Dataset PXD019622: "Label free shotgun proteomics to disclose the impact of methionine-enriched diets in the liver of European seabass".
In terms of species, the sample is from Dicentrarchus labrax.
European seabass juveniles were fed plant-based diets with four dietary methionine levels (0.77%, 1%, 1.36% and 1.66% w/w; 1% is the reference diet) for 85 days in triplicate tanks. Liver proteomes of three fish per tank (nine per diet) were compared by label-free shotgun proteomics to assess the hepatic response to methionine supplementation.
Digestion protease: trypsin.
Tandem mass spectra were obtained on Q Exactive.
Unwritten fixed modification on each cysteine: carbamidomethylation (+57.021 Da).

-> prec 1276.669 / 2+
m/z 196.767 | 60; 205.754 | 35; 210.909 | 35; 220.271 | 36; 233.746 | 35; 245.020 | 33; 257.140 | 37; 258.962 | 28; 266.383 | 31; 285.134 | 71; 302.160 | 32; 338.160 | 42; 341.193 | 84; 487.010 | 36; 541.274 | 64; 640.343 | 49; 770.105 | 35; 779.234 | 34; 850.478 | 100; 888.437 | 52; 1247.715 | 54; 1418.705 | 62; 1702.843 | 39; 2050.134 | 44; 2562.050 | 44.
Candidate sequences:
1. HFATFGNLSTSAAILGNPLVAEHGK	0.90
Modifications: none; Monoisotopic mass: 2551.3183 Da; Intensity explained: 56%; Cleavages seen: 8 of 24; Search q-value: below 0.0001; Protein: Ba1 globin, like (hbba1, A0A8C4DPK7); Protein positions: 42-66; Observed mass: 2551.323 Da; Residues whose order the peaks leave open: H1-F2, A3-L8, S9-A13, L15-N17, P18-L19, A21-E22, H23-K25
Fragment assignments:
- y8, 850.48
- y3, 341.19
- b2, 285.13
- y5, 541.27
- b14, 1418.71
- y12, 1247.72
- b8, 888.44
- y6, 640.34
- b3-18, 338.16
- b17, 1702.84
- a2, 257.14